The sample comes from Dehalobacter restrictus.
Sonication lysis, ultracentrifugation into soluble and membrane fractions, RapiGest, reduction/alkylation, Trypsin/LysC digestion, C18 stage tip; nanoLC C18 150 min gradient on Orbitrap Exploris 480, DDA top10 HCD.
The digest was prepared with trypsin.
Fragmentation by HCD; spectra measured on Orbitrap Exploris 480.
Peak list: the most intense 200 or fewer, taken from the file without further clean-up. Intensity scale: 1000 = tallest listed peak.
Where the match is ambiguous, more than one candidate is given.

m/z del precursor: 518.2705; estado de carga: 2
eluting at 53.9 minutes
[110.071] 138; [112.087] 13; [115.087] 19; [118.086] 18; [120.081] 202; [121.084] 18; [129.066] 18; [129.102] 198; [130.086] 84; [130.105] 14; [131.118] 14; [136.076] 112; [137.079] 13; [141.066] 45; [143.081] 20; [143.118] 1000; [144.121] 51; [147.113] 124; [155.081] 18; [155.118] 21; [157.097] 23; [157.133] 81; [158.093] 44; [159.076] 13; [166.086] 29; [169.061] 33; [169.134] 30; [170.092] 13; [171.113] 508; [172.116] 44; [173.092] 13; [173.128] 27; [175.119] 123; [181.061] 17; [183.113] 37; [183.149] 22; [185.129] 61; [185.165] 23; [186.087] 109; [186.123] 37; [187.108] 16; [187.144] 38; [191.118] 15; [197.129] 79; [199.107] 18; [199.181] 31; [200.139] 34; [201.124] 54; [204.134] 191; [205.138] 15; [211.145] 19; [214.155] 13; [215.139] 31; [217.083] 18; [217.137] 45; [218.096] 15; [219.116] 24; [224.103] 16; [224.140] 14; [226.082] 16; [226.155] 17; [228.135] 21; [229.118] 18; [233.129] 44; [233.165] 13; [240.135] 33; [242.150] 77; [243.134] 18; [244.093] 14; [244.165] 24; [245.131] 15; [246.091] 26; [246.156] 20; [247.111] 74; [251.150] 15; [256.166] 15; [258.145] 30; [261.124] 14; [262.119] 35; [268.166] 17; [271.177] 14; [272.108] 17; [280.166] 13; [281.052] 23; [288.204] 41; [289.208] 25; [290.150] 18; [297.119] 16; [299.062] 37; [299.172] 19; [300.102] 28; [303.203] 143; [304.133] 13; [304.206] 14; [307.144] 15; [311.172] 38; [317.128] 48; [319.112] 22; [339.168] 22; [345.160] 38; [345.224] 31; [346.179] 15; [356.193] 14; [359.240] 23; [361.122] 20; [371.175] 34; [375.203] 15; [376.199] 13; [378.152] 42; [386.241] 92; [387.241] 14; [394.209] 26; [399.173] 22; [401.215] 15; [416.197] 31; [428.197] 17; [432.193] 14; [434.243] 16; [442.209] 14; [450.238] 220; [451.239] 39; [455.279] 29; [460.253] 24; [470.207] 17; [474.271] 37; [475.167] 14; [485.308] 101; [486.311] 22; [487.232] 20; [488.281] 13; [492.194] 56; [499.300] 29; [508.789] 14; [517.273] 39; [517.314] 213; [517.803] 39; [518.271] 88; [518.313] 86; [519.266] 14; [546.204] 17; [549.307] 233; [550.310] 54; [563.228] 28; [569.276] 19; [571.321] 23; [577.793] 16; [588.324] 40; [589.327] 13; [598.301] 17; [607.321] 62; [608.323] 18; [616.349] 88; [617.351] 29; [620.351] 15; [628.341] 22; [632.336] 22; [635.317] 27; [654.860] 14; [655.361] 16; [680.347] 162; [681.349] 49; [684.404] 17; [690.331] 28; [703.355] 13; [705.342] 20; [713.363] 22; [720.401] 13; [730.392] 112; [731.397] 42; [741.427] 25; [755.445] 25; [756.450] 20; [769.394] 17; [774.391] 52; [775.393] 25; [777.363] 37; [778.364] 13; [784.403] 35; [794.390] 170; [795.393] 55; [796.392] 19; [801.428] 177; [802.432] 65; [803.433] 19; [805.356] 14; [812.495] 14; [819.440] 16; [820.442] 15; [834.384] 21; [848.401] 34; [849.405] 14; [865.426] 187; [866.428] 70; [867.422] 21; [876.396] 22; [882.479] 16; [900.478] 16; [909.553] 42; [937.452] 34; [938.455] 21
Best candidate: GLANMVM[Oxidation]VGK
Chance of being right: 0.99
PTMs: oxidation on M7 | Elemental formula: C43H78N12O13S2 | Monoisotopic mass: 1034.5253 Da | Precursor error: +1.1 ppm | Intensity explained: 59% | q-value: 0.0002 | Neutral mass: 1034.526 Da | Order not fixed by the main ion series: G1-L2
Interpreted peaks:
m/z 143.118: a2
m/z 171.113: b2
m/z 549.307: y5
m/z 450.238: y4
m/z 129.102: y1-H2O
m/z 204.134: y2
m/z 865.426: y8
m/z 801.428: y8-CH4SO
m/z 794.390: y7
m/z 680.347: y6
m/z 303.203: y3
m/z 147.113: y1
m/z 730.392: y7-CH4SO
m/z 186.087: internal-AN
m/z 485.308: y5-CH4SO
m/z 386.241: y4-CH4SO
m/z 518.271: precursor²⁺
m/z 616.349: y6-CH4SO
m/z 130.086: y1-NH3
m/z 157.133: internal-LA-CO
m/z 242.150: b3
m/z 247.111: internal-VM[Oxidation]
m/z 866.428: y8 13C
m/z 802.432: y8-CH4SO 13C
m/z 185.129: internal-LA
m/z 492.194: internal-NMVM[Oxidation]
m/z 795.393: y7 13C
m/z 550.310: y5 13C
m/z 144.121: a2 13C
m/z 681.349: y6 13C
m/z 317.128: internal-ANM
m/z 172.116: b2 13C
m/z 158.093: internal-AN-CO
m/z 378.152: internal-MVM[Oxidation]
m/z 731.397: y7-CH4SO 13C
m/z 451.239: y4 13C
m/z 345.160: internal-NMV
m/z 777.363: y7-NH3
m/z 186.123: y2-H2O
m/z 848.401: y8-NH3
m/z 416.197: internal-ANMV
m/z 617.351: y6-CH4SO 13C
m/z 246.091: internal-NM
m/z 219.116: internal-VM[Oxidation]-CO
m/z 157.097: internal-VG
m/z 339.168: b4-NH3
m/z 486.311: y5-CH4SO 13C
m/z 487.232: b5
m/z 569.276: b6-NH3
m/z 803.433: y8-CH4SO 13C2
m/z 299.172: internal-LAN
m/z 796.392: y7 13C2
m/z 470.207: b5-NH3
m/z 187.108: y2-NH3
m/z 218.096: internal-NM-CO
m/z 346.179: internal-VM[Oxidation]V
m/z 205.138: y2 13C
m/z 849.405: y8-NH3 13C
m/z 130.105: y1-H2O 13C
m/z 224.140: b3-H2O
m/z 387.241: y4-CH4SO 13C
m/z 356.193: b4
m/z 304.206: y3 13C
m/z 778.364: y7-NH3 13C
m/z 214.155: a3
m/z 304.133: internal-M[Oxidation]VG